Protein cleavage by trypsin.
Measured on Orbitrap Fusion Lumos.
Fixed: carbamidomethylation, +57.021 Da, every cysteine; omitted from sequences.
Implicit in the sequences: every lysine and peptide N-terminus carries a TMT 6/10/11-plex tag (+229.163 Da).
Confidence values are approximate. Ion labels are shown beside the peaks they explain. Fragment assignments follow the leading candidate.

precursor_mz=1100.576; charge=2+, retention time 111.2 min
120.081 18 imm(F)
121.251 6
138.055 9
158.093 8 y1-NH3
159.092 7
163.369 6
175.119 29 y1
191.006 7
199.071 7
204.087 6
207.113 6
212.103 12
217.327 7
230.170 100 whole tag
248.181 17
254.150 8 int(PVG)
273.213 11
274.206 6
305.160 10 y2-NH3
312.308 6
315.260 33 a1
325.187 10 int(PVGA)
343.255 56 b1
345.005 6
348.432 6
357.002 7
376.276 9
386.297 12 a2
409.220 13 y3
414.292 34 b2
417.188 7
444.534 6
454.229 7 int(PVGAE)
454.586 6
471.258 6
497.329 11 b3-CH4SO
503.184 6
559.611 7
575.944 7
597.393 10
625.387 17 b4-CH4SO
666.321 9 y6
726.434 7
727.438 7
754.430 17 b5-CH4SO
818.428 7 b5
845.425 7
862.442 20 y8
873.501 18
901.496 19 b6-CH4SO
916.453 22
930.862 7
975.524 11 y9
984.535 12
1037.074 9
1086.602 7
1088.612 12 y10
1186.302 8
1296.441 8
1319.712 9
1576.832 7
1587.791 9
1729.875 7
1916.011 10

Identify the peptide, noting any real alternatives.
  LAM(+15.99)QEFM(+15.99)ILPVGAESFR (prob. 99%)

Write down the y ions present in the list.
y1, y3, y6, y8, y9 and y10.

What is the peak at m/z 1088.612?
m/z 1088.612 = y10; the last 10 residues (ILPVGAESFR), charge 1+.

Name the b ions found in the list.
b1, b2 and b5.